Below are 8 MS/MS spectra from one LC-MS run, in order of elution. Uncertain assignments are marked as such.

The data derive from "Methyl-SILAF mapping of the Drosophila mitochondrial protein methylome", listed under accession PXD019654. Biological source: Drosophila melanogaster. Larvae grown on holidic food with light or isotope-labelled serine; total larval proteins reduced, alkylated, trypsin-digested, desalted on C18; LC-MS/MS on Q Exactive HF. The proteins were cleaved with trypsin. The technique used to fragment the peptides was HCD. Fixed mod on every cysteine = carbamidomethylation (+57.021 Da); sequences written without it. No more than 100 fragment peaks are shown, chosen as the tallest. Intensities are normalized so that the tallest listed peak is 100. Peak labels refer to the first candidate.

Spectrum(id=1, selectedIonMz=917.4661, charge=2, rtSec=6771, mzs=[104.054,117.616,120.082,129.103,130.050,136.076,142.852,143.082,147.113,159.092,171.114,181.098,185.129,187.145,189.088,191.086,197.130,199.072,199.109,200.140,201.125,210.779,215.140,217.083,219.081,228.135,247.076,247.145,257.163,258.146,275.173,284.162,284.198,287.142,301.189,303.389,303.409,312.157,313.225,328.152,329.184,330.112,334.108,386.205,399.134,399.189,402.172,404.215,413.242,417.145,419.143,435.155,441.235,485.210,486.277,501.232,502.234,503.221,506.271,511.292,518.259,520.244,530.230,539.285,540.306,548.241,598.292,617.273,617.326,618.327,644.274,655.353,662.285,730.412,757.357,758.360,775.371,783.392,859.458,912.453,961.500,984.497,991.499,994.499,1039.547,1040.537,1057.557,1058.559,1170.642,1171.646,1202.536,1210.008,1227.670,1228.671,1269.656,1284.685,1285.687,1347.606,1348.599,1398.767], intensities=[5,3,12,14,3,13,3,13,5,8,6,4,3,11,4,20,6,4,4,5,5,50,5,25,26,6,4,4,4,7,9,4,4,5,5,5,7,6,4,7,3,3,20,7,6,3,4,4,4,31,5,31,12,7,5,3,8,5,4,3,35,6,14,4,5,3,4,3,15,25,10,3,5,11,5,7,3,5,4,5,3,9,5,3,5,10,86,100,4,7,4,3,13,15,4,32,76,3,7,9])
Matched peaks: 147.113 y1, 275.173 y2, 404.215 y3, 518.259 y4, 617.326 y5, 730.412 y6, 859.458 y7, 1057.557 y9, 1170.642 y10, 1227.670 y11, 1284.685 y12, 219.081 b2, 334.108 b3, 435.155 b4, 548.241 b5, 662.285 b7, 775.371 b8, 129.103 y1-H2O, 257.163 y2-H2O, 258.146 y2-NH3, 386.205 y3-H2O, 501.232 y4-NH3, 1039.547 y9-H2O, 1040.537 y9-NH3, 417.145 b4-H2O, 530.230 b5-H2O, 644.274 b7-H2O, 757.357 b8-H2O, 191.086 a2, 520.244 a5, 228.135 int(IGG), 328.152 int(PTE), 329.184 int(TIGG), 441.235 int(LPTE), 540.306 int(PTELV), 104.054 imm. M, 502.234 y4-NH3 isotope, 618.327 y5 isotope, 758.360 b8-H2O isotope, 1058.559 y9 isotope, 1171.646 y10 isotope, 1228.671 y11 isotope, 1285.687 y12 isotope
Sequence: SMDTIGGLPTELVNEQK isolated at M+2 (prob. 99%)

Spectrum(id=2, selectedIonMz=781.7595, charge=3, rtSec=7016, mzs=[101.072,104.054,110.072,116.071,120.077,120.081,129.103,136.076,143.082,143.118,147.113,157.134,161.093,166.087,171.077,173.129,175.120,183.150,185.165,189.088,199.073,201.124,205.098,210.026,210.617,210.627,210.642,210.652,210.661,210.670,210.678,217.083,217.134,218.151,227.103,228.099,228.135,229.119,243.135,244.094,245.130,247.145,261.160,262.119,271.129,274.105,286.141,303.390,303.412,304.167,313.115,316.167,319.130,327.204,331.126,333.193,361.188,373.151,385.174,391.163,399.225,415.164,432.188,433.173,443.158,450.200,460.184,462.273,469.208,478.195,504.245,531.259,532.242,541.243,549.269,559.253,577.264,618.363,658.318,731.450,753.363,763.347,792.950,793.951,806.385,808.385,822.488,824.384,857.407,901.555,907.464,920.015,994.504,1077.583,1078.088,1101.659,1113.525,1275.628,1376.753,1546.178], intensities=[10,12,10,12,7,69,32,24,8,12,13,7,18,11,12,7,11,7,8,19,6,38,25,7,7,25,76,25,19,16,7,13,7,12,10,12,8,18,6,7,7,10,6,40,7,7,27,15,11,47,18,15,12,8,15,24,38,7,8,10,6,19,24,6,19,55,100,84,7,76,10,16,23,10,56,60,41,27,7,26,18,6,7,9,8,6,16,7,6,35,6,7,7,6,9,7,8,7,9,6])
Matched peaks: 147.113 y1, 218.151 y2, 462.273 y4, 618.363 y6, 731.450 y7, 901.555 y9, 1101.659 y11, 1077.583 y21 2+, 189.088 b2, 1113.525 b11, 129.103 y1-H2O, 201.124 y2-NH3, 171.077 b2-H2O, 228.099 b3-H2O, 161.093 a2, 316.167 int(PFA), 101.072 imm. Q, 120.081 imm. F, 1078.088 y21 2+ isotope
Sequence: STGSTAPREPEQSLGIIGVPFAK isolated at M+1 (prob. 90%)

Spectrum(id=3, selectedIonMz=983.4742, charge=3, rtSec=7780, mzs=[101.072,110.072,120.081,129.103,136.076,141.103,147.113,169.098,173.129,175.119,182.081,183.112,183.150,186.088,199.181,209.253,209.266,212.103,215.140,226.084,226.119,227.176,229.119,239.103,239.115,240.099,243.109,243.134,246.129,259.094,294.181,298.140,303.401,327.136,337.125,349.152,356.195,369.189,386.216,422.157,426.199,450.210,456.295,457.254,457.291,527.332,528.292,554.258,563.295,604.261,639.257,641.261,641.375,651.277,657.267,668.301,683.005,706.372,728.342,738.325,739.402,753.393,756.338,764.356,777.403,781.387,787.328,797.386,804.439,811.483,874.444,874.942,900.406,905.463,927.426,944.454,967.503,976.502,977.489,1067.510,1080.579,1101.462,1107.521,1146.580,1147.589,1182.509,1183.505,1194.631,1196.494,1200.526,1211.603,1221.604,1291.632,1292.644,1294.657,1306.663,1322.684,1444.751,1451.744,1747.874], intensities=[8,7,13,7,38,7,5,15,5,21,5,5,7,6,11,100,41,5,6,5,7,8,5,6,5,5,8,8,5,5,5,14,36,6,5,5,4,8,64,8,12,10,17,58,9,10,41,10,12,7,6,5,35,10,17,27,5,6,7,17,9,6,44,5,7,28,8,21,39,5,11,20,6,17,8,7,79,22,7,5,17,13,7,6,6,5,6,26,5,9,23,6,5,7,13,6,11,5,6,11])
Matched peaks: 175.119 y1, 386.216 y3, 457.254 y4, 528.292 y5, 641.375 y6, 804.439 y7, 967.503 y8, 1080.579 y9, 1194.631 y10, 1322.684 y11, 1747.874 y15, 874.444 y15 2+, 1101.462 b9, 1200.526 b10, 369.189 y3-NH3, 781.387 y13-H2O 2+, 1182.509 b10-H2O, 1183.505 b10-NH3, 298.140 int(PAE), 349.152 int(YNA), 356.195 int(QNI), 422.157 int(EEY), 426.199 int(PAEQ), 554.258 int(PAEQQ), 668.301 int(PAEQQN), 101.072 imm. Q, 136.076 imm. Y, 874.942 y15 2+ isotope
Sequence: MSLEEYYNAVPAEQQNIYYLAAPNR isolated at M+1 (prob. 95%)

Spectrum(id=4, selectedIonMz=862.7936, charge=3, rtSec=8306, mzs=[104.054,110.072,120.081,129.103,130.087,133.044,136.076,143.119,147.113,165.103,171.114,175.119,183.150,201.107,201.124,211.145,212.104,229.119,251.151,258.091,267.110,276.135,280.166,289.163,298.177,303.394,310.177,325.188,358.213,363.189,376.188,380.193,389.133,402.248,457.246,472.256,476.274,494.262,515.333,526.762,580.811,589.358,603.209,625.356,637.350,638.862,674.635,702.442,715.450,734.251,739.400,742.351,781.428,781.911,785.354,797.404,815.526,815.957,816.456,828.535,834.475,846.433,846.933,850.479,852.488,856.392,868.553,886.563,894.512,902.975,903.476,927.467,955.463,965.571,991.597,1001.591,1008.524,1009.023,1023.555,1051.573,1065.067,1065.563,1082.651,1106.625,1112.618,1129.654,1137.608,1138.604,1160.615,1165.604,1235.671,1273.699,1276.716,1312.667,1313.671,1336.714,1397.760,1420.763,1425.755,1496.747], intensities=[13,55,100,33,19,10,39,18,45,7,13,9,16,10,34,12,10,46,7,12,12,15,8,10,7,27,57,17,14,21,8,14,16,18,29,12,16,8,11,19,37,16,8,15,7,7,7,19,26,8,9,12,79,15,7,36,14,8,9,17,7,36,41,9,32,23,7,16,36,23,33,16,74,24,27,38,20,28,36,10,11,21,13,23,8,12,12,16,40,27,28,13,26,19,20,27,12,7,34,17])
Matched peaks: 147.113 y1, 310.177 y2, 457.246 y3, 781.428 y6, 894.512 y7, 1023.555 y8, 1160.615 y9, 580.811 y9 2+, 1273.699 y10, 637.350 y10 2+, 1420.763 y11, 815.957 y13 2+, 171.114 b2, 742.351 b8, 856.392 b9, 955.463 b10, 526.762 b11 2+, 1165.604 b12, 1312.667 b13, 1425.755 b14, 781.911 b15 2+, 846.433 b16 2+, 902.975 b17 2+, 1008.524 b19 2+, 1065.067 b20 2+, 1138.604 b21 2+, 129.103 y1-H2O, 130.087 y1-NH3, 143.119 a2, 927.467 a10, 1137.608 a12, 1397.760 a14, 183.150 int(PI-CO), 211.145 int(PI), 212.104 int(PN), 251.151 int(LH), 267.110 int(HE), 325.188 int(IPN), 358.213 int(PIF), 380.193 int(LHE), 472.256 int(PNLF), 110.072 imm. H, 120.081 imm. F, 136.076 imm. Y, 816.456 y13 2+ isotope, 846.933 b16 2+ isotope, 903.476 b17 2+ isotope, 1009.023 b19 2+ isotope, 1065.563 b20 2+ isotope, 1313.671 b13 isotope
Sequence: AVADGRGDNVPIFLHEIPNLFYK isolated at M+1 (prob. 99%)

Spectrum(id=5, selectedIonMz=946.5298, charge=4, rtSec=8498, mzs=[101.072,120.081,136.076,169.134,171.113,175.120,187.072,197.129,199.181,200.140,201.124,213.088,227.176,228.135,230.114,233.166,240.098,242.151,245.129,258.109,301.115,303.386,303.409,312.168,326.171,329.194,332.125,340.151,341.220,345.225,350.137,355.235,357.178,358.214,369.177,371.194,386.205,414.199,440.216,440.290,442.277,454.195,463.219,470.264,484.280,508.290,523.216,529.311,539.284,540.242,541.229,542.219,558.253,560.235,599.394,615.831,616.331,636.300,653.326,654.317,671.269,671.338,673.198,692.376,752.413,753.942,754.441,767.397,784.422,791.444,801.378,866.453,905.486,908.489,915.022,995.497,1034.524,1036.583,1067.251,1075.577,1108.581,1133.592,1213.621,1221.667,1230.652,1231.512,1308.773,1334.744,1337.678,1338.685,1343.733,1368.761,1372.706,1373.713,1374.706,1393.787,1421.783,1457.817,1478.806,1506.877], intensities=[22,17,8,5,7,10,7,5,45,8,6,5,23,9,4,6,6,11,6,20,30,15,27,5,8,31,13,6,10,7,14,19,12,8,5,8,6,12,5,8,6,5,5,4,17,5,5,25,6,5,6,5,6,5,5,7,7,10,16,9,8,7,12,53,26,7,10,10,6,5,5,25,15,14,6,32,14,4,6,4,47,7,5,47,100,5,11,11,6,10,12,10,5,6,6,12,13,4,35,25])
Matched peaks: 175.120 y1, 329.194 y3, 442.277 y4, 529.311 y5, 692.376 y6, 791.444 y7, 905.486 y8, 1034.524 y9, 1133.592 y10, 1230.652 y11, 615.831 y11 2+, 1343.733 y12, 915.022 y16 2+, 1368.761 y24 2+, 227.176 b2, 355.235 b3, 484.280 b4, 312.168 y3-NH3, 1213.621 y11-NH3, 767.397 b7-H2O, 1421.783 b13-H2O, 199.181 a2, 326.171 int(PVE), 332.125 int(DSF-H2O), 350.137 int(DSF), 357.178 int(QEV), 358.214 int(FIP), 371.194 int(LQE), 440.216 int(PVEN), 463.219 int(DSFI), 470.264 int(LQEV), 539.284 int(PVENV), 101.072 imm. Q, 120.081 imm. F, 136.076 imm. Y, 616.331 y11 2+ isotope
Sequence: LLQEVDSFIPTPVRELDKPFLLPVENVYSIPGR isolated at M+2 (prob. 99%)

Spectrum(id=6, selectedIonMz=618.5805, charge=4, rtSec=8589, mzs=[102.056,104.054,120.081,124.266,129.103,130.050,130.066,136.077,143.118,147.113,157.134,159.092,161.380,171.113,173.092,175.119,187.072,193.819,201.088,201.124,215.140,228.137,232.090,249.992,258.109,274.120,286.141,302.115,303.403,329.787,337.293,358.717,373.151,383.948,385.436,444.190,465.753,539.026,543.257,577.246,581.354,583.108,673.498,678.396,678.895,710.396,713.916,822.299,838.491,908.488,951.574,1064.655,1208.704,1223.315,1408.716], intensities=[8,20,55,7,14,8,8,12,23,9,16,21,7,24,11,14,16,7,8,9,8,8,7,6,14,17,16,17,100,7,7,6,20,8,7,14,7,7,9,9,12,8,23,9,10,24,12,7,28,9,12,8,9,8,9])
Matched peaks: 175.119 y1, 581.354 y5, 710.396 y6, 838.491 y7, 951.574 y8, 1064.655 y9, 1208.704 y11, 678.396 y12 2+, 713.916 y13 2+, 171.113 b2, 286.141 b3, 543.257 b5, 143.118 a2, 258.109 int(GEA), 274.120 int(AMA), 373.151 int(ADW), 444.190 int(ADWA), 102.056 imm. E, 104.054 imm. M, 120.081 imm. F, 159.092 imm. W, 678.895 y12 2+ isotope
Sequence: VADWALGEAMAFGSLLKEGIHVR isolated at M+1 (prob. 99%)

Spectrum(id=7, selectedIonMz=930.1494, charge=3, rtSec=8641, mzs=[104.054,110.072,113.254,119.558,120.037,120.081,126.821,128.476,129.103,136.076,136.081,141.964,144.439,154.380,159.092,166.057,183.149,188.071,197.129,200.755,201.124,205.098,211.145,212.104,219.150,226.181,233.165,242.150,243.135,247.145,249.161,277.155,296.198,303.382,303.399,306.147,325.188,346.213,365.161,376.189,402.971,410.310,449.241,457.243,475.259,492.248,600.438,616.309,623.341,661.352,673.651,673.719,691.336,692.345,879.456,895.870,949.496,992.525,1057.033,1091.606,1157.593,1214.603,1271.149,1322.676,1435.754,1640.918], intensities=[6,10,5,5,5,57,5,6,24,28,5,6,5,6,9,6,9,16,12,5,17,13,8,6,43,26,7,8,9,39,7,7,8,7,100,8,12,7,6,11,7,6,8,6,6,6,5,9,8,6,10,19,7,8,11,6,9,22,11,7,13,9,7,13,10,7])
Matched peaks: 623.341 y6, 879.456 y8, 992.525 y9, 1091.606 y10, 1322.676 y12, 1435.754 y13, 1057.033 y19 2+, 1214.603 y22 2+, 1271.149 y23 2+, 247.145 b2, 475.259 b4, 129.103 y1-H2O, 457.243 b4-H2O, 219.150 a2, 306.147 int(SAF), 376.189 int(FID), 120.081 imm. F
Sequence: VFIDSLESAFDKICAVIQQSSSSKK isolated at M+1 (prob. 90%)

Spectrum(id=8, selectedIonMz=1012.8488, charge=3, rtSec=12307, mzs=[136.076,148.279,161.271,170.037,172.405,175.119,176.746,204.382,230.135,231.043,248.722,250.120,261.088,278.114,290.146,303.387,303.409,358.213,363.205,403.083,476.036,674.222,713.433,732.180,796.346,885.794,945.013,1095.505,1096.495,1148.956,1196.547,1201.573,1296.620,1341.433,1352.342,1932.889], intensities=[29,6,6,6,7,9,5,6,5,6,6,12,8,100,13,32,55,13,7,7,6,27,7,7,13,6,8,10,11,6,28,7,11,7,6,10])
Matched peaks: 175.119 y1, 290.146 y2, 796.346 y6, 1095.505 y9, 1196.547 y10, 278.114 b2, 261.088 b2-NH3, 250.120 a2, 363.205 a3, 358.213 int(IPF), 713.433 int(PFLLNK), 136.076 imm. Y
Sequence: YNIPFLLNKPGVGYYVTGEIYEVDDR isolated at M+2 (prob. 50%); alternatively YNIPFLLN[+0.9840]KPGVGYYVTGEIYEVDDR isolated at M+1 (prob. 10%)
Deamidation and a 13C precursor both add about 1 Da.